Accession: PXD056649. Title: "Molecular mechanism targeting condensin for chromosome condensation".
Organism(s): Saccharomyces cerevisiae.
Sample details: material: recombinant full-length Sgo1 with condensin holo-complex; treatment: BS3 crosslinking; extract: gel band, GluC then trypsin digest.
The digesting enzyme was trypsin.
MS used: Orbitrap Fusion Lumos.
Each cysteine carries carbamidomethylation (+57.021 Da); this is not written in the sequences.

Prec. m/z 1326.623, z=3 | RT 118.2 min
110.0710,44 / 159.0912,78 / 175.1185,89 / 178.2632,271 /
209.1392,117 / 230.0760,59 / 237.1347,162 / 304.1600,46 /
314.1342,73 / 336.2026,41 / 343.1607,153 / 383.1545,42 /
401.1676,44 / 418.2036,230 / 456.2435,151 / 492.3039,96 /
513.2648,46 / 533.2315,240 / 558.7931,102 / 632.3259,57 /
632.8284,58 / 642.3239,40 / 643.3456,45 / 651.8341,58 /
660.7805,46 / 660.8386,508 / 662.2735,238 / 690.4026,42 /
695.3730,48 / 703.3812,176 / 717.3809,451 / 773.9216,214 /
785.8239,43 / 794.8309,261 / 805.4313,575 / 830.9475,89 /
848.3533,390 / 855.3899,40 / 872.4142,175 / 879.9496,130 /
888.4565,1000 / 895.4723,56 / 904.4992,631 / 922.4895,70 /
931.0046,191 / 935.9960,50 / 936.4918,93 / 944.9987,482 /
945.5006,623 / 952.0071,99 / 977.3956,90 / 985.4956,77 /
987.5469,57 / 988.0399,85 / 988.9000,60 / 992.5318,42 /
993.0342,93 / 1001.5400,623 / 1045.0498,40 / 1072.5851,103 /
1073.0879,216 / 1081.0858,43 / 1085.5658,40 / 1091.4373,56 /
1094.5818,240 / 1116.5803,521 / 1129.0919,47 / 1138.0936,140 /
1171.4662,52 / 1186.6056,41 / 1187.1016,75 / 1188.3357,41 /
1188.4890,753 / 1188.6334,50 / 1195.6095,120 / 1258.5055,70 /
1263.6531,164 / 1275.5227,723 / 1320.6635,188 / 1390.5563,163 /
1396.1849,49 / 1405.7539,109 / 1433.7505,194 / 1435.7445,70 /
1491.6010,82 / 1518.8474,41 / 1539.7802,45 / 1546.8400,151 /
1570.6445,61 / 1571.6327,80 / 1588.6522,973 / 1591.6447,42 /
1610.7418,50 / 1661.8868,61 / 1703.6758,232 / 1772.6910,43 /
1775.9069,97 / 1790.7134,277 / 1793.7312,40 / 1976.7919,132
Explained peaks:
| m/z | ion |
|---|---|
| 110.0710 | Imm-H |
| 159.0912 | Imm-W |
| 175.1185 | y1 |
| 209.1392 | a2 |
| 230.0760 | internal ND |
| 237.1347 | b2 |
| 304.1600 | y2 |
| 314.1342 | internal PTD |
| 336.2026 | b3 |
| 343.1607 | internal IND |
| 401.1676 | internal SDPT |
| 418.2036 | y3 |
| 456.2435 | internal LIND |
| 492.3039 | b4 |
| 533.2315 | y4 |
| 558.7931 | b10++ |
| 632.3259 | b11++ |
| 632.8284 | b11++ isotope |
| 643.3456 | internal PDFGLI |
| 651.8341 | b12-H2O++ |
| 660.8386 | b12++ |
| 662.2735 | y5 |
| 690.4026 | b6 |
| 717.3809 | b13++ |
| 773.9216 | b14++ |
| 785.8239 | y13-H2O++ |
| 794.8309 | y13++ |
| 805.4313 | b7 |
| 830.9475 | b15++ |
| 848.3533 | y6 |
| 879.9496 | b16-NH3++ |
| 888.4565 | b16++ |
| 904.4992 | b8 |
| 935.9960 | b17-H2O++ |
| 936.4918 | b17-NH3++ |
| 944.9987 | b17++ |
| 945.5006 | b17++ isotope |
| 977.3956 | y7 |
| 988.9000 | y16++ |
| 992.5318 | b18-H2O++ |
| 993.0342 | b18-NH3++ |
| 1085.5658 | b19-H2O++ |
| 1091.4373 | y8 |
| 1094.5818 | b19++ |
| 1116.5803 | b10 |
| 1129.0919 | b20-H2O++ |
| 1138.0936 | b20++ |
| 1171.4662 | y9-NH3 |
| 1186.6056 | b21-H2O++ |
| 1187.1016 | b21-NH3++ |
| 1188.4890 | y9 |
| 1195.6095 | b21++ |
| 1258.5055 | y10-NH3 |
| 1263.6531 | b11 |
| 1275.5227 | y10 |
| 1320.6635 | b12 |
| 1390.5563 | y11 |
| 1405.7539 | a13 |
| 1433.7505 | b13 |
| 1491.6010 | y12 |
| 1518.8474 | a14 |
| 1546.8400 | b14 |
| 1570.6445 | y13-H2O |
| 1571.6327 | y13-NH3 |
| 1588.6522 | y13 |
| 1703.6758 | y14 |
| 1772.6910 | y15-H2O |
| 1775.9069 | b16 |
| 1790.7134 | y15 |
| 1976.7919 | y16 |
Suggested sequence: HVVRPTDVPDFGLINDLLWSDPTDSPNEWEDNER, probability 0.99
Modifications: none
Chemical formula: C175H257N47O60
Share of listed intensity explained: 82%
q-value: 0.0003
Organism: Saccharomyces cerevisiae